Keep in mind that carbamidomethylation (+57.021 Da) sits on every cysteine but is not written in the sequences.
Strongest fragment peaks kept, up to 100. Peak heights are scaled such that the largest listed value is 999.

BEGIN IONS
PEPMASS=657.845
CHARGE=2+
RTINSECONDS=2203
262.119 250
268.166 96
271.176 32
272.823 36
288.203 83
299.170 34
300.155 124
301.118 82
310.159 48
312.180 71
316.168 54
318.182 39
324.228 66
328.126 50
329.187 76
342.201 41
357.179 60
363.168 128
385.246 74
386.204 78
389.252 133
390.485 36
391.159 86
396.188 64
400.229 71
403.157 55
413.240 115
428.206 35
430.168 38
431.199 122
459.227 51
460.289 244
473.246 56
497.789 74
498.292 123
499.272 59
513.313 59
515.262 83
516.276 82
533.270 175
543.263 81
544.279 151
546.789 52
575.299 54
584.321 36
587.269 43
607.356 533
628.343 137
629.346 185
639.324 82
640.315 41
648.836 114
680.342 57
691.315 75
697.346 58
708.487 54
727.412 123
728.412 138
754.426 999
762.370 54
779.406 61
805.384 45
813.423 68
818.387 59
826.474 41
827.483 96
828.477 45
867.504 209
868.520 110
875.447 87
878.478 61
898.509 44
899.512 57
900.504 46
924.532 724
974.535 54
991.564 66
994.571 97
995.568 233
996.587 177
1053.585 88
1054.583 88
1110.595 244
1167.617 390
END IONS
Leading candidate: FGGEGLFFATLR (99%)
PTMs: none | Elemental formula: C63H91N15O16 | Bond coverage: 10 of 11 | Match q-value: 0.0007 | Precursor neutral mass: 1313.675 Da | Termini: one end was not made by the enzyme
What each peak is: 262.119: b3, 271.176: y2-17, 288.203: y2, 300.155: internal EGL, 318.182: internal GLF, 357.179: internal GEGL, 363.168: a4, 389.252: y3, 391.159: b4, 430.168: b5-18, 460.289: y4, 607.356: y5, 648.836: parent-18(2+), 754.426: y6, 867.504: y7, 924.532: y8, 1110.595: y10, 1167.617: y11

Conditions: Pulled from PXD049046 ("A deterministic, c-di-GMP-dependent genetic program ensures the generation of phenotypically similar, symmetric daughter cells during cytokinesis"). The biological source of the sample is Myxococcus xanthus. Proteins were digested with trypsin. Measured on Orbitrap Exploris 480 (HCD).